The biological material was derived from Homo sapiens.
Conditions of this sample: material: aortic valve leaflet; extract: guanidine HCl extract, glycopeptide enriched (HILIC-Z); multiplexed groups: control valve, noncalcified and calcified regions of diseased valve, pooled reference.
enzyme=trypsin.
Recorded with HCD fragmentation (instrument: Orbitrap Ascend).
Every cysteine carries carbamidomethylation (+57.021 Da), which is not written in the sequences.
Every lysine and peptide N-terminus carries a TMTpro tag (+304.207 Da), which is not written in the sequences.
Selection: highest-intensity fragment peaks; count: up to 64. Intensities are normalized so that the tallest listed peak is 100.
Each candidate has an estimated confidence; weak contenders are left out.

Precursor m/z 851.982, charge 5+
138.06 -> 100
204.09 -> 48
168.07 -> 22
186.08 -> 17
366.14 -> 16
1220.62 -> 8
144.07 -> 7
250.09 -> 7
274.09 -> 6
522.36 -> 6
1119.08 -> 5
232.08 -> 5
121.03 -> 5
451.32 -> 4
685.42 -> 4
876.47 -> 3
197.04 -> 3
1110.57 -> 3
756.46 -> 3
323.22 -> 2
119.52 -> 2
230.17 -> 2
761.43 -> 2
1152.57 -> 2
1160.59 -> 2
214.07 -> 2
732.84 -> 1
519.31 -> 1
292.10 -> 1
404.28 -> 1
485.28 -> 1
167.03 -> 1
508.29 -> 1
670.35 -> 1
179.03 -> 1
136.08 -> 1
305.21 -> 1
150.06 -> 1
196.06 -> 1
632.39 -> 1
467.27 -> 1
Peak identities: 451.32 -> y1 +K | 522.36 -> y2 +A | 685.42 -> y3 +Y | 756.46 -> y4 +A | 404.28 -> b1 +V | 519.31 -> b2 +D | 632.39 -> b3 +L | 761.43 -> b4 +E | 876.47 -> b5 +D | 1152.57 -> b7 +FE | 138.06 -> oxonium HexNAc fragment | 144.07 -> oxonium HexNAc fragment | 168.07 -> oxonium HexNAc-2H2O | 186.08 -> oxonium HexNAc-H2O | 204.09 -> oxonium HexNAc | 274.09 -> oxonium NeuAc-H2O | 292.10 -> oxonium NeuAc | 366.14 -> oxonium HexHexNAc | 1119.08 -> Y0(2+) | 1220.62 -> Y1(2+) | 136.08 -> imm(Y) | 305.21 -> intact tag
Match: VDLEDFENNTAYAK carrying about 2019 Da of N-glycan of unsettled composition (90%)